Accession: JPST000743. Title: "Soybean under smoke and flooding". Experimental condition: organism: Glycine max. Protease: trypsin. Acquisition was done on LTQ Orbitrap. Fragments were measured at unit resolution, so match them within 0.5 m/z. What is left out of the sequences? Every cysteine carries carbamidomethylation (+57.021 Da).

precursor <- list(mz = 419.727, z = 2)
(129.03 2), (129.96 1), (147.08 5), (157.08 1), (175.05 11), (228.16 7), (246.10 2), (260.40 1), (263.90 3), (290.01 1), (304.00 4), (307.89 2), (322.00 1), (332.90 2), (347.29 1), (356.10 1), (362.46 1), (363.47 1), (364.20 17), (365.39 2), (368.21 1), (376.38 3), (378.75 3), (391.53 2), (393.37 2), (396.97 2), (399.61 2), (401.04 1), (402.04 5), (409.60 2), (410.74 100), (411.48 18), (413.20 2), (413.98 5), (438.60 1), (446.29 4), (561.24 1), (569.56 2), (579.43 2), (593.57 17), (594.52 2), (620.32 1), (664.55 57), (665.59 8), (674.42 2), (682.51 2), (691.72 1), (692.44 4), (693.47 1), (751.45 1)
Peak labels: 129.03 (y1-H2O) | 175.05 (b2) | 228.16 (b3-H2O) | 246.10 (b3) | 376.38 (y6++) | 393.37 (b4) | 410.74 (precursor-H2O++) | 446.29 (y3) | 593.57 (y4) | 594.52 (y4 iso1) | 664.55 (y5) | 665.59 (y5 iso1) | 692.44 (b6) | 693.47 (b6 iso1)
Match: SSAFWLK
Estimated confidence: 99%
Other candidates: nothing close
Theoretical neutral mass: 837.4385 Da
Explained intensity: 68%
Order not shown by the fragments: W5-L6